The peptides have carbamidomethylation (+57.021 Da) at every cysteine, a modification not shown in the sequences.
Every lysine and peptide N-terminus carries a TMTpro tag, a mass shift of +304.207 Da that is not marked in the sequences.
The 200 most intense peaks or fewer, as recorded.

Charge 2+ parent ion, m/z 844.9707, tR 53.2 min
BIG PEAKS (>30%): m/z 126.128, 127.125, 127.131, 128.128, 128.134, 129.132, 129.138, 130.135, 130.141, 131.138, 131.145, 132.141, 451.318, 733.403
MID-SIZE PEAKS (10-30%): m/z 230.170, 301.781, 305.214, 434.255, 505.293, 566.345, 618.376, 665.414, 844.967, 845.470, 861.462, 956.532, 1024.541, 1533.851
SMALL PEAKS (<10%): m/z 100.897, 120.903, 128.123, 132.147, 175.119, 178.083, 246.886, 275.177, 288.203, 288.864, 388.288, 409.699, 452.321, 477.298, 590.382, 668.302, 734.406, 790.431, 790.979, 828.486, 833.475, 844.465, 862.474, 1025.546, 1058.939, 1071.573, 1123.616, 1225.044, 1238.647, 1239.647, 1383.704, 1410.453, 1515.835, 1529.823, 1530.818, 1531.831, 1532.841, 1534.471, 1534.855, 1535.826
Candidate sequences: {"EAIDGAYVDK": 0.99}
Theoretical neutral mass: 1687.9278 Da
Matched intensity: 87%
Taxon: Arabidopsis thaliana
Labelled peaks:
- 451.32: y1
- 566.35: y2
- 665.41: y3
- 828.49: y4
- 956.53: y6
- 1071.57: y7
- 434.26: b1
- 505.29: b2
- 618.38: b3
- 733.40: b4
- 790.43: b5
- 861.46: b6
- 1238.65: y9-NH3
- 477.30: a2
- 590.38: a3
- 844.97: parent++
- 305.21: intact tag
- 126.13: reporter
- 127.13: reporter
- 127.13: reporter
- 128.12: reporter
- 128.13: reporter
- 128.13: reporter
- 129.13: reporter
- 129.14: reporter
- 130.14: reporter
- 130.14: reporter
- 131.14: reporter
- 131.15: reporter
- 132.14: reporter
- 132.15: reporter
- 452.32: y1 M+1
- 734.41: b4 M+1
- 845.47: parent++ M+1
- 862.47: b6 M+1
- 1239.65: y9-NH3 M+1

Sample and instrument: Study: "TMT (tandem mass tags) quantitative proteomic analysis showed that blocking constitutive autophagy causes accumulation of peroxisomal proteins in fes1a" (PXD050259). The sample was prepared from Arabidopsis thaliana. The sample: material: seedlings; medium: MS solid medium. Protein digestion was performed with trypsin. Fragmentation by HCD; spectra measured on Q Exactive HF.